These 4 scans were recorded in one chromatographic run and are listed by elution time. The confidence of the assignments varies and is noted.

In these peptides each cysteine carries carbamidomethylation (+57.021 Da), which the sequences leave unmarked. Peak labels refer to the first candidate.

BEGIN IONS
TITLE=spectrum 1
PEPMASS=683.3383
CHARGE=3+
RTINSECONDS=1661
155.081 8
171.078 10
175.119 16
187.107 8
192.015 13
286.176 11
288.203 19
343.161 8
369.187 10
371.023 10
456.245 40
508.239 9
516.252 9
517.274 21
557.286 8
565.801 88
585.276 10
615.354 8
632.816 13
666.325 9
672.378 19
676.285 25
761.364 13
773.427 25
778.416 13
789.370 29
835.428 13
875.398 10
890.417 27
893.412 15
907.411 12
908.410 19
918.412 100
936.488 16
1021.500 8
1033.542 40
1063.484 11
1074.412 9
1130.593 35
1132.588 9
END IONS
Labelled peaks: none made
Candidate: unknown
Measured neutral mass: 2046.993 Da

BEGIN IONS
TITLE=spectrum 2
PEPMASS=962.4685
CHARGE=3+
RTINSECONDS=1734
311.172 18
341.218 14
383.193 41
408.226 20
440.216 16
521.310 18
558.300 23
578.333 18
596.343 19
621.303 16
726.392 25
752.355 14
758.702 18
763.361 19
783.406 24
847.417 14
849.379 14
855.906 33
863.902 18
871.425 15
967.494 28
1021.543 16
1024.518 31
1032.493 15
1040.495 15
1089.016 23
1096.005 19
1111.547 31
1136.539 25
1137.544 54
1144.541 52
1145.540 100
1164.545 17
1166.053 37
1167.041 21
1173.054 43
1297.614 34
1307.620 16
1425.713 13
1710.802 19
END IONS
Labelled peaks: 1145.540 [y26(2+)], 1297.614 [y15], 855.906 [y19(2+)], 1111.547 [y13], 1024.518 [y12], 967.494 [y11], 1136.539 [y26-H2O(2+)], 726.392 [y8], 783.406 [y9], 558.300 [y6], 1089.016 [y25(2+)], 408.226 [b5-H2O], 1710.802 [y19], 596.343 [b7], 578.333 [b7-H2O], 311.172 [b4-H2O], 521.310 [b6-H2O], 1164.545 [b27(2+)], 1307.620 [y30(2+)], 1032.493 [y24(2+)], 1425.713 [y16]
Candidate: GLTGPIGP[+15.9949]P[+15.9949]GPAGAP[+15.9949]GDKGESGPSGPAGPTGAR
How sure: outside chance
Measured neutral mass: 2884.384 Da

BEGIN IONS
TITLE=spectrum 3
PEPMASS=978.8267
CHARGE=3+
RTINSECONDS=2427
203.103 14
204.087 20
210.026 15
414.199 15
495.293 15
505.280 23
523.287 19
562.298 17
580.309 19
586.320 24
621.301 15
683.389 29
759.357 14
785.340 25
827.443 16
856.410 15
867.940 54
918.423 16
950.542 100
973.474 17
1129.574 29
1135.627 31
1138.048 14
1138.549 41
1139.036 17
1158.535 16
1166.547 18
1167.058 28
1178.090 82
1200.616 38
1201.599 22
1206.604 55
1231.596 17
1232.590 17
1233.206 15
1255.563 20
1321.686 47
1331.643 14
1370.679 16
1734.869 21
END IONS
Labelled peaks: 950.542 [y10], 1178.090 [y26(2+)], 1206.604 [y27(2+)], 867.940 [y19(2+)], 1321.686 [y15], 1200.616 [b14], 1135.627 [y13], 1129.574 [y25(2+)], 683.389 [y7], 505.280 [b6-H2O], 1734.869 [y19], 523.287 [b6], 580.309 [b7], 562.298 [b7-H2O], 1370.679 [b16], 414.199 [int(P[+15.9949]GDK)], 495.293 [a6], 1331.643 [y30-NH3(2+)]
Candidate: GPTGPIGPP[+15.9949]GPAGQP[+15.9949]GDKGEGGAPGLP[+15.9949]GIAGPR
How sure: outside chance
Measured neutral mass: 2933.458 Da

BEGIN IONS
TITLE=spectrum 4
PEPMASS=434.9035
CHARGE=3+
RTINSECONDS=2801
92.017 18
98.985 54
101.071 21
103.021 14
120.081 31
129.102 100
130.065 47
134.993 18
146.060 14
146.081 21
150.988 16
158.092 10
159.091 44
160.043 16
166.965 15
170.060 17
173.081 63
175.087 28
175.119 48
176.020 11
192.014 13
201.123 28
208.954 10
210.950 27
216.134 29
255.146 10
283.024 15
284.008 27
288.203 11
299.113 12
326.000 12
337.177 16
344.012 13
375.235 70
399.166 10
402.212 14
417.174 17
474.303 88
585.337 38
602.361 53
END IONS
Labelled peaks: 474.303 [y4], 375.235 [y3], 602.361 [y5], 175.119 [y1], 159.091 [imm. W], 585.337 [y5-NH3], 216.134 [b2], 101.071 [imm. Q], 402.212 [b3], 288.203 [y2], 158.092 [y1-NH3]
Candidate: SKWP[+15.9949]WQVSLR
How sure: outside chance
Other candidates: SKWPW[+15.9949]QVSLR - outside chance
Measured neutral mass: 1301.689 Da

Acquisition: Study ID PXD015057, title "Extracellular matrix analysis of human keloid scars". Biological source: Homo sapiens. The digest was prepared with trypsin. Mass spectrometer: Q Exactive.